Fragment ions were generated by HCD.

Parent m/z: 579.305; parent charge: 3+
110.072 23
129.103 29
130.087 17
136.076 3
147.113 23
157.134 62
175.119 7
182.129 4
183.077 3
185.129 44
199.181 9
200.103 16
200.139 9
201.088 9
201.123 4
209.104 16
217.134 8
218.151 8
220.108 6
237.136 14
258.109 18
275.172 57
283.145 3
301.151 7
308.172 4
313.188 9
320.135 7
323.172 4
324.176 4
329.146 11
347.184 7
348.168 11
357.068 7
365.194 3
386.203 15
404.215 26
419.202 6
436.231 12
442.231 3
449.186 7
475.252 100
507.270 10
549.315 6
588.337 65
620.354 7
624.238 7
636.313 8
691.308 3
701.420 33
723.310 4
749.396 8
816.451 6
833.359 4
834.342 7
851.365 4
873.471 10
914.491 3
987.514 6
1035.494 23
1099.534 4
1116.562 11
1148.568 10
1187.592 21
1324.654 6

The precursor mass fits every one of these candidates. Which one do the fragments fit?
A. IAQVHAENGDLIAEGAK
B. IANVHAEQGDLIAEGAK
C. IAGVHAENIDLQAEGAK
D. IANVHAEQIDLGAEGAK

A, peptide IAQVHAENGDLIAEGAK.

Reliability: secure
Fragment assignments:
110.07: H immonium
129.10: y(1)-H2O+
130.09: y(1)-NH3+
147.11: y(1)+
157.13: a(2)+
183.08: int AE-H2O
185.13: b(2)+
200.10: int AQ
200.14: y(2)-H2O+
201.09: int AE
201.12: y(2)-NH3+
209.10: int HA
218.15: y(2)+
237.14: int VH
258.11: int AEG
275.17: y(3)+
308.17: int VHA
313.19: b(3)+
329.15: int AEGA
365.19: int QVH
386.20: y(4)-H2O+
404.22: y(4)+
436.23: int AQVH
475.25: y(5)+
549.32: b(5)+
588.34: y(6)+
620.35: b(6)+
701.42: y(7)+
749.40: b(7)+
816.45: y(8)+
873.47: y(9)+
987.51: y(10)+
1035.49: b(10)+
1099.53: y(11)-NH3+
1116.56: y(11)+
1148.57: b(11)+
1187.59: y(12)+
1324.65: y(13)+